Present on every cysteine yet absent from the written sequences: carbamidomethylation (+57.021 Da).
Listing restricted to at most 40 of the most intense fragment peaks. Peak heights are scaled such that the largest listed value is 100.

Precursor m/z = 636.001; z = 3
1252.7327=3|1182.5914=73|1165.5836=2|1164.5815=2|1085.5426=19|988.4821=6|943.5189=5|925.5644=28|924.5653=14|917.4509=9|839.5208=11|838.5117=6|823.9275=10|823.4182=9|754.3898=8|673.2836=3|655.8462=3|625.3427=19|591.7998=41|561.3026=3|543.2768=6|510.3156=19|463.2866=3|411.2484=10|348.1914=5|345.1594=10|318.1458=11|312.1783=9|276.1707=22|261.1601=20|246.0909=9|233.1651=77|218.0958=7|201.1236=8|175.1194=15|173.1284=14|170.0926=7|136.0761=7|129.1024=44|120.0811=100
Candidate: FLSTFKPPAYEDVVHR 99%
Modified residues: none
Intensity explained: 75%
Bonds covered: 13 of 15
Taxon: Homo sapiens
Ion assignments: y1 at 175.1194 | y2 at 312.1783 | y3 at 411.2484 | y4 at 510.3156 | y5 at 625.3427 | y6 at 754.3898 | y7 at 917.4509 | y8 at 988.4821 | y9 at 1085.5426 | y9++ at 543.2768 | y10 at 1182.5914 | y10++ at 591.7998 | y11++ at 655.8462 | y14++ at 823.4182 | b2 at 261.1601 | b3 at 348.1914 | y10-H2O at 1164.5815 | a2 at 233.1651 | int(LS-CO) at 173.1284 | int(LS) at 201.1236 | int(FK) at 276.1707 | int(PPAYED) at 673.2836 | immonium F at 120.0811 | immonium Y at 136.0761 | y10-H2O isotope at 1165.5836

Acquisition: The origin of the sample is Homo sapiens. Proteolysis was carried out with trypsin. Fragmentation mode: HCD.